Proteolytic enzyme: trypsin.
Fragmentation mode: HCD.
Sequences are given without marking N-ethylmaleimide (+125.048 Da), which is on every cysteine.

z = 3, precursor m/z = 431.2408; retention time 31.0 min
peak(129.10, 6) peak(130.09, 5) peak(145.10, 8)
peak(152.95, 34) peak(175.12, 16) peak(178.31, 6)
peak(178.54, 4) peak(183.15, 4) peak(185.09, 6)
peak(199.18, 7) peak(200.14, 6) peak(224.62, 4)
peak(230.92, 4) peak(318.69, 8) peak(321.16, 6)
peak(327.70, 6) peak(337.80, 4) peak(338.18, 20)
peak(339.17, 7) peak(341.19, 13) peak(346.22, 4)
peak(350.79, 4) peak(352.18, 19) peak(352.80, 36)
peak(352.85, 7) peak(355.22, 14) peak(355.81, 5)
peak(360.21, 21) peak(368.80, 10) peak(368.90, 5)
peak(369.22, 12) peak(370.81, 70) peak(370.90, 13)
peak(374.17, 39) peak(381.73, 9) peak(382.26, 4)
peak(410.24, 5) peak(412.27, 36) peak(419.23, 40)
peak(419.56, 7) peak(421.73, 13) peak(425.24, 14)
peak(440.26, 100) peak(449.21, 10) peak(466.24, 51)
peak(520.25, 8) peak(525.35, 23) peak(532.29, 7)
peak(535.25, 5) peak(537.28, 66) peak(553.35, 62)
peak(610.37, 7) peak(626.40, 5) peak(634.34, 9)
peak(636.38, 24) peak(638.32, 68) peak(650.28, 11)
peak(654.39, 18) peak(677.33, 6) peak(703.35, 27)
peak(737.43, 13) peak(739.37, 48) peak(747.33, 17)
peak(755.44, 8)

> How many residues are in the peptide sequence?
11 amino acid residues.

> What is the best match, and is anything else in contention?
RPSVLTTAQYR (prob. 99%)

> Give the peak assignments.
| m/z | ion |
|---|---|
| 175.12 | y1 |
| 338.18 | y2 |
| 466.24 | y3 |
| 537.28 | y4 |
| 638.32 | y5 |
| 739.37 | y6 |
| 341.19 | b3 |
| 440.26 | b4 |
| 553.35 | b5 |
| 654.39 | b6 |
| 327.70 | b6++ |
| 755.44 | b7 |
| 321.16 | y2-NH3 |
| 449.21 | y3-NH3 |
| 520.25 | y4-NH3 |
| 636.38 | b6-H2O |
| 318.69 | b6-H2O++ |
| 737.43 | b7-H2O |
| 369.22 | b7-H2O++ |
| 412.27 | a4 |
| 525.35 | a5 |
| 626.40 | a6 |
| 425.24 | parent-H2O+++ |
| 185.09 | int PS |

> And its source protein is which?
SURF1-like protein (RHTO0S_08e04104g, A0A061B708, Rhodotorula toruloides), residues 296 to 306; it is shared, with other genes numbering 2.

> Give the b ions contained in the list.
b3, b4, b5, b6 and b7.